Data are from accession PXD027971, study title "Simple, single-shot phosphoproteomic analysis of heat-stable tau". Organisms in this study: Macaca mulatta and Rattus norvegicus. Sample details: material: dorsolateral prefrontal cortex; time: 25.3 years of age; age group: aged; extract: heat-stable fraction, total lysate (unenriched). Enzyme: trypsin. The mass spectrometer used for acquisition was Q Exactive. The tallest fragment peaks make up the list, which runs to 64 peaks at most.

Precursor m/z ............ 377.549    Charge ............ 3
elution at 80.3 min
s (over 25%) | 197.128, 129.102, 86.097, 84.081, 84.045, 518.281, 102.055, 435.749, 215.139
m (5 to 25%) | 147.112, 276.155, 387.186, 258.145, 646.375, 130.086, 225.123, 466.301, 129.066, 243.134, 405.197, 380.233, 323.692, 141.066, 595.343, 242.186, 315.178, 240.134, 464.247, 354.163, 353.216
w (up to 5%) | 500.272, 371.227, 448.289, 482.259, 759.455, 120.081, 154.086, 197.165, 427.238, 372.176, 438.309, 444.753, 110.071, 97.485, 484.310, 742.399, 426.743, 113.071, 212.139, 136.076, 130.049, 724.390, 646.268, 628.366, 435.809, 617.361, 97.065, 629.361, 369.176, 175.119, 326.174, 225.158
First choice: ELELKLEEK
ID confidence: 0.99
Modifications: none
Elemental formula: C50H87N11O18
Calculated mass: 1129.6231 Da
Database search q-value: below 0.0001
Observed mass: 1129.625 Da
Residues the ladder does not order: E1-L2
Marked peaks: 84.045 [immonium E-H2O] | 84.081 [immonium K-NH3] | 86.097 [immonium L/I] | 102.055 [a1] | 129.102 [y1-H2O] | 130.086 [y1-NH3] | 147.112 [y1] | 215.139 [a2] | 225.123 [b2-H2O] | 242.186 [internal LK] | 243.134 [b2] | 258.145 [y2-H2O] | 276.155 [y2] | 315.178 [y5-NH3^2] | 323.692 [y5^2] | 354.163 [b3-H2O] | 371.227 [y6-H2O^2] | 372.176 [b3] | 380.233 [y6^2] | 387.186 [y3-H2O] | 405.197 [y3] | 435.749 [y7-H2O^2] | 444.753 [y7^2] | 484.310 [internal LELK] | 500.272 [y4-H2O] | 518.281 [y4] | 595.343 [b5-H2O] | 628.366 [y5-H2O] | 646.375 [y5] | 759.455 [y6]